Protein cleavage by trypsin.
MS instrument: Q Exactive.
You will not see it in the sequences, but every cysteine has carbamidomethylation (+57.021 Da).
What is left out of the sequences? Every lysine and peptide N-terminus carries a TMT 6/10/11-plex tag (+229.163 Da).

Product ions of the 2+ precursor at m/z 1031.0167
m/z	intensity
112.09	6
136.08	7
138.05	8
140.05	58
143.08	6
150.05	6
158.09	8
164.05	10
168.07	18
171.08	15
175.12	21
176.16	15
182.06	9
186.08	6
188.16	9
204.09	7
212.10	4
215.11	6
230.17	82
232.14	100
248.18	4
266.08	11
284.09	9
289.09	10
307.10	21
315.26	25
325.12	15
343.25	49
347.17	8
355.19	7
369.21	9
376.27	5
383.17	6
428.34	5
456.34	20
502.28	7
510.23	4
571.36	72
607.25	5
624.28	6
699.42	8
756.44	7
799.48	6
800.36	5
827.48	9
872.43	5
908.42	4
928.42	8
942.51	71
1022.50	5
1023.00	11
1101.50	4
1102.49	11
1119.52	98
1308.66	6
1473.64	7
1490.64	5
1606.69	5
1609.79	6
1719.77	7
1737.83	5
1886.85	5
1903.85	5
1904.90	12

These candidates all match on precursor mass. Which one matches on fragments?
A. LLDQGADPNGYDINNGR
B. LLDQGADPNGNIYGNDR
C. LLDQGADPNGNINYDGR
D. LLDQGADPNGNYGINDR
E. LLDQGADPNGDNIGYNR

The answer is C. Matching the b and y ions to the spectrum gives 12 for A, 12 for B, 14 for C, 11 for D and 12 for E.

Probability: 99%
Annotation: imm(R-NH3) = 112.09, imm(Y) = 136.08, y1-NH3 = 158.09, y1 = 175.12, PN internal = 212.10, y2-NH3 = 215.11, intact tag = 230.17, y2 = 232.14, a1 = 315.26, b1 = 343.25, y3 = 347.17, PNGN internal = 383.17, a2 = 428.34, b2 = 456.34, y4 = 510.23, b3 = 571.36, y5-NH3 = 607.25, y5 = 624.28, b4 = 699.42, b5 = 756.44, a6 = 799.48, b6 = 827.48, y8 = 908.42, b7 = 942.51, precursor-NH3++ = 1022.50, precursor-NH3++ 13C = 1023.00, y10-H2O = 1101.50, y10-NH3 = 1102.49, y10 = 1119.52, y14-NH3 = 1473.64